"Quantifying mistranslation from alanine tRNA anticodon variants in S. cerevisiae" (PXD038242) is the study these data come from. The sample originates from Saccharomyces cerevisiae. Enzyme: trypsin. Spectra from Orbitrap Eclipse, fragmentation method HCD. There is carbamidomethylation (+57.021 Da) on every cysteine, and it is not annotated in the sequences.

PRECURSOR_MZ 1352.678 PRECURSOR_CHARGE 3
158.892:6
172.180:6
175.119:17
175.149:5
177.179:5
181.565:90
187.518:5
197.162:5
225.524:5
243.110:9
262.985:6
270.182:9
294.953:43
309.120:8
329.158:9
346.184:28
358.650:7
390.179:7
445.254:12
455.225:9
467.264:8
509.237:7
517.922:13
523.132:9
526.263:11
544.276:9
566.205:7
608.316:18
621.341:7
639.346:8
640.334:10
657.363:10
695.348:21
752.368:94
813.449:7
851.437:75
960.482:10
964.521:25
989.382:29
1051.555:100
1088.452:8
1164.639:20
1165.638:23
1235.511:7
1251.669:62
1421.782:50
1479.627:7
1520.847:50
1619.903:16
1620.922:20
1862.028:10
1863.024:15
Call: ANGTTVLVGM[+15.9949]PAGAK[+42.0106]CCSDVFNQVVK[+42.0106]SISIVGSYVGNR - 85% / another sequence or form - 15%
Modified residues: oxidation on M10, acetylation on K15 and acetylation on K26
Molecular formula: C173H283N49O57S3
Monoisotopic mass: 4054.9915 Da
Matched intensity: 71%
Cleavages seen: 20 of 37
Protein's organism: Saccharomyces cerevisiae
Observed mass: 4055.012 Da
Order not fixed by the main ion series: A1-G3, T4-V6, V8-G9, P11-F21, N22-Q23, G36-N37
Explained peaks: y10 1051.555, y7 752.368, y8 851.437, y12 1251.669, y13 1421.782, y14 1520.847, y3 346.184, y9 964.521, y11 iso1 1165.638, y6 695.348, y11 1164.639, y5 608.316, y1 175.119, y15 1619.903, y17 iso1 1863.024, y4 445.254, b6-H2O 526.263, y17 1862.028, b7-NH3 640.334, b7 657.363, b10 960.482, b3 243.110, b6 544.276, int VK[+42.0106] 270.182, int CCSD 523.132, y3-NH3 329.158, int PAGAK[+42.0106] 467.264, b7-H2O 639.346, int FNQ 390.179, b9 813.449